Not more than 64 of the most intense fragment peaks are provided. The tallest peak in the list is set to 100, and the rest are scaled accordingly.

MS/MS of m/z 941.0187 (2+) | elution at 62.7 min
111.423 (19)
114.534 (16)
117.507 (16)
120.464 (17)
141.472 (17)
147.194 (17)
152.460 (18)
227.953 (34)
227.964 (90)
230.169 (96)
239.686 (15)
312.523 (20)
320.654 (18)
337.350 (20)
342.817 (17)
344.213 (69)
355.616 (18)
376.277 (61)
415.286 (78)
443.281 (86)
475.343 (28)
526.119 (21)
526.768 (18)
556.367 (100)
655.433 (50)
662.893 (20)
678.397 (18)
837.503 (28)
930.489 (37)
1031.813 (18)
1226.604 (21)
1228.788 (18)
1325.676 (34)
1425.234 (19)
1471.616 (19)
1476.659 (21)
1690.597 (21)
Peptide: [+229.1629]-NVIVC[+57.0215]DNGTGFVK[+229.1629]
How sure: near certain, 99%
PTMs: a TMT 6/10/11-plex tag on the N-terminus, carbamidomethylation on C5 and a TMT 6/10/11-plex tag on K13
Formula: C77[13C]8H139N19[15N]2O24S
Theoretical neutral mass: 1880.0232 Da
Matched intensity: 56%
Bond coverage: 8 of 12
From protein: Actin-related protein 2 (Arp2, P45888)
Protein positions: 7-19
Species: Drosophila melanogaster
Neutral mass: 1880.023 Da
Peaks accounted for:
ion	m/z
tag ion	230.169
b1	344.213
y1	376.277
a2	415.286
b2	443.281
y2	475.343
b3	556.367
b4	655.433
y6	837.503
b6	930.489
y9	1226.604
y10	1325.676

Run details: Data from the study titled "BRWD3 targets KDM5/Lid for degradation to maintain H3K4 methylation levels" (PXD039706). Taxon: Drosophila melanogaster. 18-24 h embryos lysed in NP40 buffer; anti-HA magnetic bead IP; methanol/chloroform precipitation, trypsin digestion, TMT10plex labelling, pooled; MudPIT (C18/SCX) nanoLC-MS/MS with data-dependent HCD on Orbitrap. Sample details: material: embryos; time: 18-24 h after egg laying; extract: anti-HA immunoprecipitation; mixed conditions: BRWD3-HA IP and Oregon-R control IP, 3 replicates each. Digestion was done with trypsin. Setup: Orbitrap Fusion, HCD.